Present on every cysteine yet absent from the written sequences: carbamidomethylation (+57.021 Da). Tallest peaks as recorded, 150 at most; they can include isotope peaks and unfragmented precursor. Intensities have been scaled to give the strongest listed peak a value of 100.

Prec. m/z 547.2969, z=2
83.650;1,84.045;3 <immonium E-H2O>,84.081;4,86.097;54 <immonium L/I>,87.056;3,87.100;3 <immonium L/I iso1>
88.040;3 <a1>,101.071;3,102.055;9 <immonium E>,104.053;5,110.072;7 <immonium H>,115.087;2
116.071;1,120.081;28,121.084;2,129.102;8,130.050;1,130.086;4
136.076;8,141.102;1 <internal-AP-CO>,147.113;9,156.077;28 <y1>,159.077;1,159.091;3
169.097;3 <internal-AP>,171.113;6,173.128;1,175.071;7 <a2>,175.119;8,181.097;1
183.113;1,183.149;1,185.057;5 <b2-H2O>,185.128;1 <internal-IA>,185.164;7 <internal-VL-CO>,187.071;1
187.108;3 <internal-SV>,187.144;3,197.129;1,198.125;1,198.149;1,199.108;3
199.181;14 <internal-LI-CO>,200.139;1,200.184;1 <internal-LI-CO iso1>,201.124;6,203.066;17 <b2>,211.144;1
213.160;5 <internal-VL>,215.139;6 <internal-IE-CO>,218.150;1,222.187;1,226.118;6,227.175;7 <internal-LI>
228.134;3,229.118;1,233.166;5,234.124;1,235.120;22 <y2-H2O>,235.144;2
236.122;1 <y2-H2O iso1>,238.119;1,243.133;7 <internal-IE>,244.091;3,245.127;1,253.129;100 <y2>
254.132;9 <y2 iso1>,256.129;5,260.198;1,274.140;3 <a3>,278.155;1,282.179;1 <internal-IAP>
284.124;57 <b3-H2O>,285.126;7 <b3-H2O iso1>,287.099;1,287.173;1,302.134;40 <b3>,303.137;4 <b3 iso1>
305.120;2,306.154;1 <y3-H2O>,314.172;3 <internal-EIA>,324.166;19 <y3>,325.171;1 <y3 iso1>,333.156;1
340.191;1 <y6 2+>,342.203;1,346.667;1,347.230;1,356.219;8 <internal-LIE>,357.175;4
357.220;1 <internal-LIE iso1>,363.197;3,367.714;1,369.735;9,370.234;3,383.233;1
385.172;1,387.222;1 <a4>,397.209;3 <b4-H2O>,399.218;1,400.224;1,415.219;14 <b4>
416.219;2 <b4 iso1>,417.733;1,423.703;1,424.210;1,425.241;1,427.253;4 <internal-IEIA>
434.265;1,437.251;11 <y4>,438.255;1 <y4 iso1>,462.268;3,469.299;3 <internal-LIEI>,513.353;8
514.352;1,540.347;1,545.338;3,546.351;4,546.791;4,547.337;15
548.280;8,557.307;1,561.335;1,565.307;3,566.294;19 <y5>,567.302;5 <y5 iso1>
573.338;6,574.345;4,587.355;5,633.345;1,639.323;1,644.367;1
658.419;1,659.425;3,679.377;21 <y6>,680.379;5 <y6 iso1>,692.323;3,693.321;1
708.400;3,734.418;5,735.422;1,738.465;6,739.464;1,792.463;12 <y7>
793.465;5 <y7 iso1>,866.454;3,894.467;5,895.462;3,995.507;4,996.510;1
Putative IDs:
* DSVLIEIAPH: 99%
Chemical formula: C49H80N12O16
Error: -2.1 ppm
Backbone bonds with an ion: 8 of 9
Source protein: Uncharacterized protein (PSYICH_LOCUS14928, A0A9P0GMS7)
Neutral mass: 1092.579 Da
Termini: one end was not made by the enzyme

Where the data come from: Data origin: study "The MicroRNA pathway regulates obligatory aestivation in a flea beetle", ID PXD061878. The sample comes from Psylliodes chrysocephalus. Sample details: material: whole body, adult females (pool of 4). The enzyme used for digestion was trypsin. Instrument = Q Exactive; fragmentation = HCD.